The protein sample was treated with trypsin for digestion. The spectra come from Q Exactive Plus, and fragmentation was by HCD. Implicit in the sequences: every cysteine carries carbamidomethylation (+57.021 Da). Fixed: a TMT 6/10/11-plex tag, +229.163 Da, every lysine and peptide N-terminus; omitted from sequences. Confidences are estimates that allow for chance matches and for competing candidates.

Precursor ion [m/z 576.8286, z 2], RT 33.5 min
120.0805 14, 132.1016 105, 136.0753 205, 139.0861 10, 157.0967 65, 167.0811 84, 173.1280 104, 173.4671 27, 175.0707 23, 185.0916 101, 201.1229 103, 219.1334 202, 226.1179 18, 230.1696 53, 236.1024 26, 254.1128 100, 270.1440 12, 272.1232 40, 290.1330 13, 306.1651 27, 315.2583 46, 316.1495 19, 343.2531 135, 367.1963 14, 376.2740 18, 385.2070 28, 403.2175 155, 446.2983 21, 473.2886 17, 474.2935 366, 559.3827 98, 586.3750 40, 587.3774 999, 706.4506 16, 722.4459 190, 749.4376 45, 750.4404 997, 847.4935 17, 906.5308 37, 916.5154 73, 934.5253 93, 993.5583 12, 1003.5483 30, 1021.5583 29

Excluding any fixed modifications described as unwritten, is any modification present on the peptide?
Modifications to report: none.

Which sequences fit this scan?
IMLYPSSI
Probability correct: 99%

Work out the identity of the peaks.
m/z 587.3774: b3
m/z 750.4404: b4
m/z 474.2935: b2
m/z 136.0753: imm(Y)
m/z 219.1334: y2
m/z 722.4459: a4
m/z 403.2175: y4
m/z 343.2531: b1
m/z 132.1016: y1
m/z 201.1229: y2-18
m/z 185.0916: internal PS
m/z 254.1128: internal PSS-18
m/z 559.3827: a3
m/z 934.5253: b6
m/z 167.0811: internal PS-18
m/z 916.5154: b6-18
m/z 157.0967: internal PS-28
m/z 230.1696: tag ion
m/z 315.2583: a1
m/z 272.1232: internal PSS
m/z 906.5308: a6
m/z 1003.5483: b7-18
m/z 1021.5583: b7
m/z 385.2070: y4-18
m/z 306.1651: y3
m/z 175.0707: internal SS
m/z 446.2983: a2
m/z 847.4935: b5
m/z 993.5583: a7

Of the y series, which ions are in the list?
y1, y2, y3 and y4.

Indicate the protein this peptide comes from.
60S ribosomal protein l33-like protein (CTHT_0057640, G0SCL3, Chaetomium thermophilum), residues 102 to 109.